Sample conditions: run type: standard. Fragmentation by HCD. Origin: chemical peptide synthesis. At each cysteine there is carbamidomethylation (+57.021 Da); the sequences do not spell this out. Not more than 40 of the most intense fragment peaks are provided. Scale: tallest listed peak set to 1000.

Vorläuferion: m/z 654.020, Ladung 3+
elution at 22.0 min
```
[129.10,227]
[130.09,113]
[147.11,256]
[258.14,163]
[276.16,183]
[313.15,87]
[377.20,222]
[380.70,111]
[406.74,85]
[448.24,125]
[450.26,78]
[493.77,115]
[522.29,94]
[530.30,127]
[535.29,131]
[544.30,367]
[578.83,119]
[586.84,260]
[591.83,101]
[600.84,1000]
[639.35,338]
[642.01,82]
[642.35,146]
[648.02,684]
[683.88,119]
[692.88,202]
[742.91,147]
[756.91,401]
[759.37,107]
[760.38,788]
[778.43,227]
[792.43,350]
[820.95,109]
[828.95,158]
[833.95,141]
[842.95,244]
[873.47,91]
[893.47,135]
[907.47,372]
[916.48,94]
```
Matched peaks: y1 +K at 147.11 | y2 +E at 276.16 | y3 +T at 377.20 | y4 +A at 448.24 | y7 +PSQ at 760.38 | y7²⁺ at 380.70 | y8 +L at 873.47 | b7²⁺ at 406.74 | b8²⁺ +S at 450.26 | b9²⁺ +S at 493.77 | b10²⁺ +T at 544.30 | b11²⁺ +L at 600.84 | b13²⁺ +PS at 692.88 | b14²⁺ +Q at 756.91 | b15²⁺ +A at 792.43 | b16²⁺ +T at 842.95 | b17²⁺ +E at 907.47 | y1-H2O at 129.10 | y1-NH3 at 130.09 | y2-H2O at 258.14 | y17-H2O²⁺ at 893.47 | b10-H2O²⁺ at 535.29 | b11-H2O²⁺ at 591.83 | b13-H2O²⁺ at 683.88 | b16-H2O²⁺ at 833.95 | p-H2O³⁺ at 648.02 | int(PSQ) at 313.15
Potential peptides:
1. RRSTPLTSSTLPSQATEK	99%
Calculated mass: 1959.0385 Da; Explained intensity: 77%; Measured neutral mass: 1959.038 Da; Residues the ladder does not order: R1-T7, P12-S13